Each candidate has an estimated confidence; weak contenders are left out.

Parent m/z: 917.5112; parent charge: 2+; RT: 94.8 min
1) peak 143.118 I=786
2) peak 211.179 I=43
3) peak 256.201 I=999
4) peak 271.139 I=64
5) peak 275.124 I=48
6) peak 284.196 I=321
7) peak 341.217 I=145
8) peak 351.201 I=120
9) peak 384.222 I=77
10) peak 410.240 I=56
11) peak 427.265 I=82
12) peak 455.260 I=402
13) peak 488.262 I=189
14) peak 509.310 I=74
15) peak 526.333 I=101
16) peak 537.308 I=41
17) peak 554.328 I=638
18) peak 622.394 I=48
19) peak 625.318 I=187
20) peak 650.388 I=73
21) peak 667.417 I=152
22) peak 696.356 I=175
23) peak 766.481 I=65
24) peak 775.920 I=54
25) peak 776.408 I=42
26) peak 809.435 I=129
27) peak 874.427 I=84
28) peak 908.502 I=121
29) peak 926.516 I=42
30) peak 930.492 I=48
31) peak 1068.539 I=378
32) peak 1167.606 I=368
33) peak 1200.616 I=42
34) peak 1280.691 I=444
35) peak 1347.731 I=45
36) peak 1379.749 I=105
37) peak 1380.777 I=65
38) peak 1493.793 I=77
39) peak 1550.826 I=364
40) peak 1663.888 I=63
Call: [Carbamidomethyl]-LLGNVLVC[Carbamidomethyl]VLAHHFGK
How sure: 0.80
Measured neutral mass: 1833.008 Da
Assignments: 143.118 = a1, 256.201 = a2, 271.139 = int GNV, 275.124 = int HH, 284.196 = b2, 341.217 = b3, 351.201 = y3, 384.222 = int LGNV, 427.265 = a4, 455.260 = b4, 488.262 = y4, 526.333 = a5, 537.308 = b5-17, 554.328 = b5, 625.318 = y5, 650.388 = b6-17, 667.417 = b6, 696.356 = y6, 766.481 = b7, 775.920 = y14(2+), 809.435 = y7, 908.502 = y8, 926.516 = b8, 1068.539 = y9, 1167.606 = y10, 1280.691 = y11, 1379.749 = y12, 1493.793 = y13, 1550.826 = y14, 1663.888 = y15

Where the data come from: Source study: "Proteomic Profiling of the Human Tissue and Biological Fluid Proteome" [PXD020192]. The specimen is from Homo sapiens. Conditions of this sample: material: medulla oblongata; clinical group: normal. Peptides were produced with trypsin as the protease. Precursors were fragmented using HCD; instrument: Q Exactive HF.